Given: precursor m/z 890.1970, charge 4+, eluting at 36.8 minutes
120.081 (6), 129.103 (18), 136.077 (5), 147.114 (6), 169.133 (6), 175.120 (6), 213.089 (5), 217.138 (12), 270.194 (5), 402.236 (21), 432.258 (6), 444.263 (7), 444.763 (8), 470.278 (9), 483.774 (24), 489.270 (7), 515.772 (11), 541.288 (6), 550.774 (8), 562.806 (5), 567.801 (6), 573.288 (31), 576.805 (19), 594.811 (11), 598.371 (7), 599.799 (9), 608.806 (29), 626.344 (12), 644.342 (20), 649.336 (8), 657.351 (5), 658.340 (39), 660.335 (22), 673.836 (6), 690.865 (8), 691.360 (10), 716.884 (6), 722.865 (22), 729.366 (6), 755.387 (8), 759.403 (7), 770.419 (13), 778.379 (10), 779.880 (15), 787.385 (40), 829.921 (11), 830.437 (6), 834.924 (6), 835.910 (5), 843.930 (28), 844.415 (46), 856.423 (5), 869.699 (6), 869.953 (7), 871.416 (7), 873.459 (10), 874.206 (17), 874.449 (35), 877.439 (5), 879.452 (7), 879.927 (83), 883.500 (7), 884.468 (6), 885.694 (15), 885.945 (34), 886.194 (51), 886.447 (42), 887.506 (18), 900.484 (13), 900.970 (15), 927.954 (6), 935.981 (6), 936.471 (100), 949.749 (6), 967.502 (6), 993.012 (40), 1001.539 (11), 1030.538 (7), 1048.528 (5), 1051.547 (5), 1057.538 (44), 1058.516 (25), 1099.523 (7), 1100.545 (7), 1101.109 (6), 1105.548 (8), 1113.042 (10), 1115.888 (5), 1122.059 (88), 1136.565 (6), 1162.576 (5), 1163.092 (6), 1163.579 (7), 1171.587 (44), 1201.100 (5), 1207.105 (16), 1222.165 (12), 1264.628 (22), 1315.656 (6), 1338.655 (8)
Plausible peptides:
1. IREAKGDLM[+15.9949]DAVEEILAETNRENANVGNSPSAK (prob. 99%)
Modifications: oxidation on M9
Molecular formula: C146H245N45O56S
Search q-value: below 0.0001
Peak assignments:
129.103 → y1-H2O
147.114 → y1
270.194 → b2
402.236 → y4
470.278 → b4
489.270 → y5
515.772 → b9^2
573.288 → b10^2
598.371 → b5
599.799 → b11-H2O^2
608.806 → b11^2
649.336 → b12-H2O^2
658.340 → b12^2
660.335 → y7
722.865 → b13^2
729.366 → y14^2
759.403 → y8
770.419 → b7
778.379 → b14-H2O^2
779.880 → y15^2
787.385 → b14^2
834.924 → b15-H2O^2
843.930 → b15^2
844.415 → y16^2
856.423 → y9-NH3
871.416 → y17-NH3^2
873.459 → y9
879.927 → y17^2
883.500 → b8
885.694 → prec-H2O^4
885.945 → prec-NH3^4
886.194 → prec-NH3^4 M+1
886.447 → prec-NH3^4 M+2
900.484 → b16^2
927.954 → y18-NH3^2
935.981 → b17^2
936.471 → y18^2
993.012 → y19^2
1030.538 → b9
1048.528 → y20-H2O^2
1057.538 → y20^2
1058.516 → y11
1113.042 → y21-H2O^2
1122.059 → y21^2
1162.576 → y22-H2O^2
1163.092 → y22-NH3^2
1171.587 → y22^2
1207.105 → y23^2
1264.628 → y24^2
1315.656 → b12

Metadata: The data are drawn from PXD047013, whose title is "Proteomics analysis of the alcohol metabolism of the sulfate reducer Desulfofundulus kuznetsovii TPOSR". In terms of species, the sample is from Desulfofundulus sp. TPOSR. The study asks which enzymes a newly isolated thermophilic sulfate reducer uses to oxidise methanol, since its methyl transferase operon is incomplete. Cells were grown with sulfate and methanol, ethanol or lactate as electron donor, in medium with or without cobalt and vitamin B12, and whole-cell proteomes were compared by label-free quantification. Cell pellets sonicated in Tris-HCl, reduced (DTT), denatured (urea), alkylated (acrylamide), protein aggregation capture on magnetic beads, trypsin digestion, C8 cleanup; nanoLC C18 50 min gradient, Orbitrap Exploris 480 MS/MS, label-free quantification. The sample: strain: TPOSR (DSM 110707); genome: GCF_011393055.1; material: cells; treatment: lactate (20 mM) as electron donor; time: mid-exponential phase. Cleavage enzyme: trypsin. Peptides were fragmented with HCD and the spectra were recorded on Orbitrap Exploris 480.